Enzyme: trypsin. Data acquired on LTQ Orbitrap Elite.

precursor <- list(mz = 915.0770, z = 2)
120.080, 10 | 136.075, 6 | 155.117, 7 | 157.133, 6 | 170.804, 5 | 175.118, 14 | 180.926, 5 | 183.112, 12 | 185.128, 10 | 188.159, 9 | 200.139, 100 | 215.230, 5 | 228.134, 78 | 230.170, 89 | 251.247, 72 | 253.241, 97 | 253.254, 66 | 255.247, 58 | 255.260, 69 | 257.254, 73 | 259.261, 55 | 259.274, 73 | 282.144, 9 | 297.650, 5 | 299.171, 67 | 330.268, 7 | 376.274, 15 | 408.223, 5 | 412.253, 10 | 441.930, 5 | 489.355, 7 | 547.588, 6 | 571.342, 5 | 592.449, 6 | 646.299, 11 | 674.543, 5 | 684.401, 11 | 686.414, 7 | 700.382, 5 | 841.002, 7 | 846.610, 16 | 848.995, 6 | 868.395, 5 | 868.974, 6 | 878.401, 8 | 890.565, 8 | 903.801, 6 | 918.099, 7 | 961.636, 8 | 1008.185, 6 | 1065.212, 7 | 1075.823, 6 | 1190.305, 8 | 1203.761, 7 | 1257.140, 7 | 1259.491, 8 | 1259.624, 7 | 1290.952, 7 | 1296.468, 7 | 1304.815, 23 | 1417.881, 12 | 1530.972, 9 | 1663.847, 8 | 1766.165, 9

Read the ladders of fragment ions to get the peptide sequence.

Since the precursor at m/z 915.0770 has charge 2+, its neutral mass is 1828.139 Da.

y ladder (C-terminus first), start = water + proton (19.018):
y1 376.274: +357.256 = K(+229.16)
y2 489.355: +113.081 = L/I
y3 846.610: +357.255 = K(+229.16)
y4 961.636: +115.026 = D
y6 1203.761: +242.125 = a gap, perhaps E + L/I
y7 1304.815: +101.054 = T
y8 1417.881: +113.066 = L/I
y9 1530.972: +113.091 = L/I
MH+ minus the last y ion: 298.17 = a stretch that the mass alone does not identify

Reading from the N-terminal end, the b series starts at a proton (1.007):
b2 228.134: +227.127 = a gap, perhaps A + R, or L/I + N, or Q + V
b3 299.171: +71.037 = A
b4 412.253: +113.082 = L/I

Putting the steps together: <gap 227.127>ALLT<gap 242.125>DK[+229.1629]LK[+229.1629]. This is not a full sequence. Leu and Ile weigh the same, so both are written L.

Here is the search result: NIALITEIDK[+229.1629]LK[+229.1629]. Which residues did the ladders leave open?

NI weighs 227.127, for the gap of 227.127.
EI weighs 242.127, for the gap of 242.125.
Calculated mass 1828.144 Da; observed 1828.139 Da.

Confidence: 0.99
Ions assigned: a2 (200.14); whole tag (230.17); b2 (228.13); b3 (299.17); y7 (1304.82); y3 (846.61); y1 (376.27); y8 (1417.88); b4 (412.25); y9 (1530.97); b3-NH3 (282.14); y4 (961.64); y2 (489.36); y6 (1203.76)